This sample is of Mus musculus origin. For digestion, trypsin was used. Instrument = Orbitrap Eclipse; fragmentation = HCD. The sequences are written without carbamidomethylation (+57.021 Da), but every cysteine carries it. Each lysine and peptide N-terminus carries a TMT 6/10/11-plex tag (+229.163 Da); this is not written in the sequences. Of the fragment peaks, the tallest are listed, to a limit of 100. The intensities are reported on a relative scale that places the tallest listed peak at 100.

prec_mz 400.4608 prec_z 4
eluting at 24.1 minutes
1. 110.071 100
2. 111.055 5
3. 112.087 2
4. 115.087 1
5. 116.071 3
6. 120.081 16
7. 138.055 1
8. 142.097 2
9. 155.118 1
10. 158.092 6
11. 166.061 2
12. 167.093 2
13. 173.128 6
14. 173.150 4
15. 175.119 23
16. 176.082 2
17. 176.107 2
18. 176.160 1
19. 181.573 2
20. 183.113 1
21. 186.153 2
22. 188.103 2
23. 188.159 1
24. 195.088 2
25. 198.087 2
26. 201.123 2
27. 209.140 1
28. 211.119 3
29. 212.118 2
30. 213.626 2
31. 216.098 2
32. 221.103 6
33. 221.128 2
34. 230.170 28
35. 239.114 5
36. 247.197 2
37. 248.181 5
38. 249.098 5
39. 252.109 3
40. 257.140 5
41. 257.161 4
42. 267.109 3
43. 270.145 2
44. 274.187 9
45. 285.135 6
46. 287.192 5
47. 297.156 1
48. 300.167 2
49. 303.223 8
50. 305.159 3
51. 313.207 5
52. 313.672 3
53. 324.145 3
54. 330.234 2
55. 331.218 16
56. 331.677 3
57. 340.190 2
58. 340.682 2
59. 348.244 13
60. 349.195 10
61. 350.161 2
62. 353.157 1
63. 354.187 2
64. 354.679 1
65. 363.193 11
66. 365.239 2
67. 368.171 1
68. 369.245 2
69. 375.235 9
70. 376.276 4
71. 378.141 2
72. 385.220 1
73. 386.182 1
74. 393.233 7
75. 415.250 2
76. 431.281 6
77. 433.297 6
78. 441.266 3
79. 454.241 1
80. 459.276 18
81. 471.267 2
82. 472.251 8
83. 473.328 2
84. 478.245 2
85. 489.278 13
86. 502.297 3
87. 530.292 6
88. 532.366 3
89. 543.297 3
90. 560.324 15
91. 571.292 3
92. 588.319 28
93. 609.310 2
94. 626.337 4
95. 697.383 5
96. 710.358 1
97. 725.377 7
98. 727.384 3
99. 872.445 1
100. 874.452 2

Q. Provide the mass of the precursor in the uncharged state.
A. It is 1597.814 Da, since (m/z − 1.00728) × 4 gives that value.

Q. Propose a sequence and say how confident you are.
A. TQEHFTHNTVR
Conf.: near certain, 99%

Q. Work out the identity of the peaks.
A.
y1 175.119
y2 274.187
y3 375.235
y4 489.278
y5 626.337
y5(2+) 313.672
y6 727.384
y7 874.452
b1 331.218
b2 459.276
b3 588.319
b4 725.377
b4(2+) 363.193
b5 872.445
y1-17 158.092
y2-17 257.161
y4-18 471.267
y4-17 472.251
y5-17 609.310
y5-17(2+) 305.159
y6-17 710.358
b2-18 441.266
b3-17 571.292
b4-18(2+) 354.187
b4-17(2+) 354.679
b6-18(2+) 478.245
a1 303.223
a2 431.281
a3 560.324
a4 697.383
int. TV-28 173.128
int. TV-18 183.113
int. NT-28 188.103
int. NT-18 198.087
int. TV 201.123
int. TH-28 211.119
int. NT 216.098
int. TH-18 221.103
int. TH 239.114
int. EH-18 249.098
int. HN 252.109
int. HF-28 257.140
int. EH 267.109
int. HF 285.135
int. THN 353.157
int. HFT-18 368.171
int. HFT 386.182
immonium H 110.071
immonium R-17 112.087
immonium F 120.081
intact tag 230.170

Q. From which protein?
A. Protein phosphatase 3 catalytic subunit alpha (Ppp3ca, P63328), residues 244 to 254.

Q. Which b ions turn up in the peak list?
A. b1, b2, b3, b4 and b5.

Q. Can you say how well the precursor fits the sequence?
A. We calculate m/z 400.4614, so the error is -1.4 ppm.